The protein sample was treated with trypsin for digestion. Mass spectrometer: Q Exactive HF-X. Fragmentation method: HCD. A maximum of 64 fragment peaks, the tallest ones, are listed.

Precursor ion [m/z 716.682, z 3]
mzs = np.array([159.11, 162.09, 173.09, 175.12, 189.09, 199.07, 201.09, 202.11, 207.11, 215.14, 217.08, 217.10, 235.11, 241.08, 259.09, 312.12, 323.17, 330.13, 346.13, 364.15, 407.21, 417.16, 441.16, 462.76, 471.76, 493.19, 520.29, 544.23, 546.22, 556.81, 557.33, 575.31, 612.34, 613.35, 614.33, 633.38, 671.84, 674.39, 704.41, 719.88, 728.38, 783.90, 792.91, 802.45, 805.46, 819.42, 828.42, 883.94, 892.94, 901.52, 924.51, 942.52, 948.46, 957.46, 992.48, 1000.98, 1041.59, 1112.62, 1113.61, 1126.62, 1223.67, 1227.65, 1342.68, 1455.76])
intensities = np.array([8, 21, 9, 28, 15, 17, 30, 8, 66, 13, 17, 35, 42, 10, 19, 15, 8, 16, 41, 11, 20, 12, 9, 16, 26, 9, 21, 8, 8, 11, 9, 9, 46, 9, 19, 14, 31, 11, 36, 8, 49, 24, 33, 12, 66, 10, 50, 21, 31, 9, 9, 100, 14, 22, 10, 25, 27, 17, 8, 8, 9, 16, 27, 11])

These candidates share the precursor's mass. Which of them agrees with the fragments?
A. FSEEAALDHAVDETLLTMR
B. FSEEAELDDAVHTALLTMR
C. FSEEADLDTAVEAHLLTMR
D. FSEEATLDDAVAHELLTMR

Select B (FSEEAELDDAVHTALLTMR). b and y ion matches: 12 for A, 25 for B, 12 for C and 12 for D.

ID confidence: 99%
Explained peaks: int. TA at 173.09; y1 at 175.12; int. SE-CO at 189.09; int. SE-H2O at 199.07; int. EA at 201.09; a2 at 207.11; int. LT at 215.14; int. SE at 217.08; b2 at 235.11; int. EE-H2O at 241.08; int. EE at 259.09; int. EEA-H2O at 312.12; int. EEA at 330.13; b3-H2O at 346.13; b3 at 364.15; y3 at 407.21; int. SEEA at 417.16; y8-H2O^2 at 462.76; y8^2 at 471.76; b4 at 493.19; y4 at 520.29; b5-H2O at 546.22; y10^2 at 556.81; y11^2 at 614.33; y5 at 633.38; y12^2 at 671.84; y6 at 704.41; y13-NH3^2 at 719.88; y13^2 at 728.38; y14-H2O^2 at 783.90; y14^2 at 792.91; y7 at 805.46; y15-H2O^2 at 819.42; y15^2 at 828.42; y16-H2O^2 at 883.94; y16^2 at 892.94; y8-H2O at 924.51; y8 at 942.52; y17-H2O^2 at 948.46; y17^2 at 957.46; y18-NH3^2 at 992.48; y18^2 at 1000.98; y9 at 1041.59; y10 at 1112.62; y11 at 1227.65; y12 at 1342.68; y13 at 1455.76